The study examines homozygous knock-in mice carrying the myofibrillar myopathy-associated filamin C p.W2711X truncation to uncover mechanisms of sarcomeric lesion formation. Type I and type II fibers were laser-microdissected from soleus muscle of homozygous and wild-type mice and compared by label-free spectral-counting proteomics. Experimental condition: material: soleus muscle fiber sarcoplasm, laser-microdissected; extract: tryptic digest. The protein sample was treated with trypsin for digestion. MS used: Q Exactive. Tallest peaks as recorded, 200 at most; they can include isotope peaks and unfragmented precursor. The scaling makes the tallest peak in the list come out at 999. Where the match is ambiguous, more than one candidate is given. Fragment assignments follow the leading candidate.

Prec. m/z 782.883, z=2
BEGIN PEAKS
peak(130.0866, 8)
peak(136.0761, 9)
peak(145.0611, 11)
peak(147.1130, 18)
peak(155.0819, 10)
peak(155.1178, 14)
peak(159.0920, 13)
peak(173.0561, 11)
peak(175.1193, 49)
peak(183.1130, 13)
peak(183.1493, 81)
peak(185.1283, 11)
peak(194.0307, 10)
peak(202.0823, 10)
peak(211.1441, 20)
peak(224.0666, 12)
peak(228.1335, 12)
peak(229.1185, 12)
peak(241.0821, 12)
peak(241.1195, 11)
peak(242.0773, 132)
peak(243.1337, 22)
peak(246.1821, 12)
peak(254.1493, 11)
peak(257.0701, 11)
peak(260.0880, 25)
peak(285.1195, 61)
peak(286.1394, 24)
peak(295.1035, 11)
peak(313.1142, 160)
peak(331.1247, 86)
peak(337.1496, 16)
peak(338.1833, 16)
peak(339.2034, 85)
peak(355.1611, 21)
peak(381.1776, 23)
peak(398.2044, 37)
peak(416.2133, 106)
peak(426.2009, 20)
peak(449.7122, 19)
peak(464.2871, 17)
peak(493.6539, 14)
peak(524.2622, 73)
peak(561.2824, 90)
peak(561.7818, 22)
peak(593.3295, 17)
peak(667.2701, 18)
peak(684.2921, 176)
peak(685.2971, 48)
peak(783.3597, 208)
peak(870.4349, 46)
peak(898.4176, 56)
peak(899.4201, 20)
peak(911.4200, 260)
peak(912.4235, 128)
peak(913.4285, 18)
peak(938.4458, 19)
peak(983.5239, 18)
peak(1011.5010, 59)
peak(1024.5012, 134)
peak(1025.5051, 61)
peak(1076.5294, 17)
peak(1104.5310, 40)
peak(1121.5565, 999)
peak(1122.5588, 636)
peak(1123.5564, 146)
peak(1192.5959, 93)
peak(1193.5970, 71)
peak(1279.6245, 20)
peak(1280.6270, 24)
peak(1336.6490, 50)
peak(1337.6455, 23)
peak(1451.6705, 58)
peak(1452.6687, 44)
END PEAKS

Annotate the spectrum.
175.1193	y(1)
338.1833	y(2)
524.2622	y(3)
684.2921	y(4)
911.4200	y(6)
1024.5012	y(7)
1121.5565	y(8)
561.2824	y(8)++
1192.5959	y(9)
1279.6245	y(10)
1336.6490	y(11)
1451.6705	y(12)
229.1185	b(2)
286.1394	b(3)
667.2701	y(4)-NH3
1104.5310	y(8)-NH3
355.1611	b(4)-H2O
426.2009	b(5)-H2O
145.0611	internal GS
173.0561	internal N(deam)G
183.1493	internal PI-CO
211.1441	internal PI
228.1335	internal QV
242.0773	internal N(deam)GS-H2O
260.0880	internal N(deam)GS
331.1247	internal N(deam)GSA
339.2034	internal PIQ
136.0761	Imm-Y
159.0920	Imm-W
561.7818	y(8)++ isotope
685.2971	y(4) isotope
912.4235	y(6) isotope
913.4285	y(6) 2nd isotope
1025.5051	y(7) isotope
1122.5588	y(8) isotope
1123.5564	y(8) 2nd isotope
1193.5970	y(9) isotope
1280.6270	y(10) isotope
1337.6455	y(11) isotope
1452.6687	y(12) isotope

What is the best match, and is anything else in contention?
LN(deam)GSAPIQVC(cam)WYR
Match confidence: 0.99
Competing matches: none found

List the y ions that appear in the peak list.
y1, y2, y3, y4, y6, y7, y8, y9, y10, y11 and y12.

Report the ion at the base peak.
m/z 1121.5565 represents y(8), namely the last 8 residues (PIQVCWYR), charge 1+.

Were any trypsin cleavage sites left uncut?
The peptide contains none.

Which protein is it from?
Titin (Ttn, A2ASS6), residues 7086 to 7098.